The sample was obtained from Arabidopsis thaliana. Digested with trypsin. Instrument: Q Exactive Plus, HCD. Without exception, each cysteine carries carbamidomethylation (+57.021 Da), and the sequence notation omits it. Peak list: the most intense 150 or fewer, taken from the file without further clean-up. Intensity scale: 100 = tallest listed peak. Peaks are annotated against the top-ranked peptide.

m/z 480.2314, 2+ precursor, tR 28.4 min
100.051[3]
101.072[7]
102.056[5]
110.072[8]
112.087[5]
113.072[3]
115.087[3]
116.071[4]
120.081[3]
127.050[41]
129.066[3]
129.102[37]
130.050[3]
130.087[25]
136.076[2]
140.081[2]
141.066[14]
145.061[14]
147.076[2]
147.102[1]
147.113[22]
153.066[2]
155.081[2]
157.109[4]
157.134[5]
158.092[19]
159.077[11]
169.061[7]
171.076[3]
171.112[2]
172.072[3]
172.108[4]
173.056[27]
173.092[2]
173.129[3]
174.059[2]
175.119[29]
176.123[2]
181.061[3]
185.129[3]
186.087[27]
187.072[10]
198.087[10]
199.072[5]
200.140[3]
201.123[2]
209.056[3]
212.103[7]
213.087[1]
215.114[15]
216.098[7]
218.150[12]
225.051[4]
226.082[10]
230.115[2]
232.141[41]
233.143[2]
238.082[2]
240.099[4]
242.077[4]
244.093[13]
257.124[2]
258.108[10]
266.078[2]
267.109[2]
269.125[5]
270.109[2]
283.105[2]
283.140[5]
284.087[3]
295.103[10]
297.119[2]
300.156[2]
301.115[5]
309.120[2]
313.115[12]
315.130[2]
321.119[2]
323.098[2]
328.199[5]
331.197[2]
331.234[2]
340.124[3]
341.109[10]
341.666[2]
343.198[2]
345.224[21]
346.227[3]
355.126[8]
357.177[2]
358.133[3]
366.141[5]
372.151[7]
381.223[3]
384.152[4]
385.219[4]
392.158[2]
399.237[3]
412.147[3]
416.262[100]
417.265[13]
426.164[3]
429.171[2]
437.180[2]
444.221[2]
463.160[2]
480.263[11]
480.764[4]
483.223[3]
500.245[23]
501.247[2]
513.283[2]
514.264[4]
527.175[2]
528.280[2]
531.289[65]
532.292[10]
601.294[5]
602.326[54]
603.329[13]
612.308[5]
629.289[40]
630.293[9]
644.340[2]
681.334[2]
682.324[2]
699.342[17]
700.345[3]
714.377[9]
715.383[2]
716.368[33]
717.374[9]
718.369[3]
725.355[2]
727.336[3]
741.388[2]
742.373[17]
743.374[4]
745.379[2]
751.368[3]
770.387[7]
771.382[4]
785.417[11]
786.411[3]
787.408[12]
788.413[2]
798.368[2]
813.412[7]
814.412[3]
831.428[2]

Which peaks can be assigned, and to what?
175.119 y1 +R; 232.141 y2 +G; 345.224 y3 +I; 416.262 y4 +A; 531.289 y5 +D; 602.326 y6 +A; 716.368 y7 +N; 787.408 y8 +A; 173.056 b2 +GD; 244.093 b3 +A; 358.133 b4 +N; 429.171 b5 +A; 157.109 y1-H2O; 158.092 y1-NH3; 215.114 y2-NH3; 328.199 y3-NH3; 399.237 y4-NH3; 513.283 y5-H2O; 514.264 y5-NH3; 699.342 y7-NH3; 770.387 y8-NH3; 226.082 b3-H2O; 340.124 b4-H2O; 341.109 b4-NH3; 412.147 b5-NH3; 527.175 b6-NH3; 145.061 a2; 216.098 a3; 157.134 int(AI-CO); 159.077 int(DA-CO); 171.112 int(IG); 185.129 int(AI); 186.087 int(AN); 187.072 int(DA); 257.124 int(ANA); 258.108 int(ADA); 300.156 int(DAI); 301.115 int(DAN); 357.177 int(DAIG); 372.151 int(DANA); 112.087 imm(R-NH3); 174.059 b2 13C; 176.123 y1 13C; 233.143 y2 13C; 346.227 y3 13C; 417.265 y4 13C; 532.292 y5 13C; 603.329 y6 13C; 700.345 y7-NH3 13C; 717.374 y7 13C; 788.413 y8 13C

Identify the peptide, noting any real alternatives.
GDANADAIGR
Certainty: near certain
Other contenders: none in contention

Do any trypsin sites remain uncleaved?
No, none.